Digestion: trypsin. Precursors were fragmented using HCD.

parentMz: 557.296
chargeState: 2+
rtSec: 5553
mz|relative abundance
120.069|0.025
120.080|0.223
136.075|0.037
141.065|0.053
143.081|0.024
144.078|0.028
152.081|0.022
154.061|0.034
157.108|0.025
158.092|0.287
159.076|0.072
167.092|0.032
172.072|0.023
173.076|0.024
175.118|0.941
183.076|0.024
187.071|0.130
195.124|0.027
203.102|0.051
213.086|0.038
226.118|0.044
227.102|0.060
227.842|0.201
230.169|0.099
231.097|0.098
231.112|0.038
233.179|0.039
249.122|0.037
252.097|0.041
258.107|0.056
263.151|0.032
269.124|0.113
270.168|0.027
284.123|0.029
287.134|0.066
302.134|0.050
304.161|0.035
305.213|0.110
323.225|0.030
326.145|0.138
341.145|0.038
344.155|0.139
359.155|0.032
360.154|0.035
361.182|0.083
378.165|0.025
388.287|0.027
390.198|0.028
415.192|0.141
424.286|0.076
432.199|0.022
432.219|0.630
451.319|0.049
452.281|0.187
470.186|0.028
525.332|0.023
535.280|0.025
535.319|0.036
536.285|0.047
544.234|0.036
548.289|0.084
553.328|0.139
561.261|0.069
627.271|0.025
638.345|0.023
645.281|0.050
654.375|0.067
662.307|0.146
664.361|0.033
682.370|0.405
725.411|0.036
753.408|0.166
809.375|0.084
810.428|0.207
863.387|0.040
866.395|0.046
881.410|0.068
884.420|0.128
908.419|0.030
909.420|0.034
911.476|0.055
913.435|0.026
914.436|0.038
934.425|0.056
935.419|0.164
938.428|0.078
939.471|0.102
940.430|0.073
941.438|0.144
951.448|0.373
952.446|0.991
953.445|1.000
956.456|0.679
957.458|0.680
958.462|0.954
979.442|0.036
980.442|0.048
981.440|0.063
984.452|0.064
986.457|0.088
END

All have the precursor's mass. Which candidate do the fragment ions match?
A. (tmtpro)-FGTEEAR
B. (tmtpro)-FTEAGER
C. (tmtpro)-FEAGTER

Chosen: B ((tmtpro)-FTEAGER). Matches among the b and y ions: 4 for A, 12 for B and 6 for C.

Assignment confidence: 0.99
What each peak is:
y1	175.118
y2	304.161
y3	361.182
y4	432.219
y5	561.261
y6	662.307
b1	452.281
b2	553.328
b3	682.370
b4	753.408
b5	810.428
b6	939.471
y1-H2O	157.108
y1-NH3	158.092
y2-NH3	287.134
y3-NH3	344.155
y4-NH3	415.192
y5-NH3	544.234
y6-NH3	645.281
b2-H2O	535.319
b3-H2O	664.361
a1	424.286
a2	525.332
a3	654.375
a4	725.411
a6	911.476
precursor-H2O^2+	548.289
int. EAG	258.107
int. TEA-H2O	284.123
int. TEA	302.134
int. TEAG	359.155
imm(F)	120.080
intact tag	305.213